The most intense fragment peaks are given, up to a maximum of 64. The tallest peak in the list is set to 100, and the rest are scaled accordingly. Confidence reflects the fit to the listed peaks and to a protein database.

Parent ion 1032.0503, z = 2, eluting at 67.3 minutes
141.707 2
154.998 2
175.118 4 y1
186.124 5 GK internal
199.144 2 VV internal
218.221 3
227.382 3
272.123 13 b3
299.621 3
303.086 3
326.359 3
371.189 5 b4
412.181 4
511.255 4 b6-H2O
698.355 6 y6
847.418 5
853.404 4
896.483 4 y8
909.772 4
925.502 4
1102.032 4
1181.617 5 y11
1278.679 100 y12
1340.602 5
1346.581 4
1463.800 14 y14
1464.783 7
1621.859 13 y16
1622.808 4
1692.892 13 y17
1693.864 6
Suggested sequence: GDVVASAGKPGEVVVHVASER
P(correct): 90%
Chemical formula: C88H147N27O30 | Share of listed intensity explained: 73% | Cleavages seen: 9 of 20 | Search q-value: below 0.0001

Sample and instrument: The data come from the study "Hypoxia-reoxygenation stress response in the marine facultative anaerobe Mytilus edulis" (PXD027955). Species of origin: Mytilus edulis. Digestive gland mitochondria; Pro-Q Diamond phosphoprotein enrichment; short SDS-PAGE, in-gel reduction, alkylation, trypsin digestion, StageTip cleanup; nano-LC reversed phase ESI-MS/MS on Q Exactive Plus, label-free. Conditions of this sample: material: digestive gland mitochondria; extract: phosphoprotein enrichment; treatment: hypoxia-reoxygenation (10 min anoxia, 15 min reoxygenation). The protease used was trypsin.